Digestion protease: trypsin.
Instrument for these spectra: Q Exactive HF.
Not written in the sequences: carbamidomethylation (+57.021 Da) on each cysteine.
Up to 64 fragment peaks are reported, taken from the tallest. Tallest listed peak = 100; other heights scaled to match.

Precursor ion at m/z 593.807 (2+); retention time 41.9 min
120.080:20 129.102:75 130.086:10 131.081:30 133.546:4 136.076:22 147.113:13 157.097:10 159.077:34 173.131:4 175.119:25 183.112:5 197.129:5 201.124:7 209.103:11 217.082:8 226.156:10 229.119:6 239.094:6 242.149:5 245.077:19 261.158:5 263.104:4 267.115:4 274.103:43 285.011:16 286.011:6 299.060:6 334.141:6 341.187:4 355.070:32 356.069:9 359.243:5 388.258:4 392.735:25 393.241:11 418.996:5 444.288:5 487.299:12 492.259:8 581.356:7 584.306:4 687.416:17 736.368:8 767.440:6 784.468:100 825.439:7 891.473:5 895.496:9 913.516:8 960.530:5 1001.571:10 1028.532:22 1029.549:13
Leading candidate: SADEPSLQLAR
P(correct): 99%
Mods: none; Molecular formula: C49H83N15O19; Theoretical neutral mass: 1185.5990 Da; Matched intensity: 50%; Observed mass: 1185.599 Da; Residues the ladder does not order: S1-A2, S6-L7, L9-A10
Explained peaks: 784.468 [y(7)+] | 274.103 [b(3)+] | 159.077 [b(2)+] | 131.081 [a(2)+] | 175.119 [y(1)+] | 392.735 [y(7)++] | 1028.532 [y(9)+] | 245.077 [internal DE] | 687.416 [y(6)+] | 487.299 [y(4)+] | 895.496 [y(8)-H2O+] | 217.082 [internal DE-CO] | 913.516 [y(8)+] | 201.124 [internal SL] | 767.440 [y(7)-NH3+] | 183.112 [internal SL-H2O] | 359.243 [y(3)+] | 242.149 [internal LQ]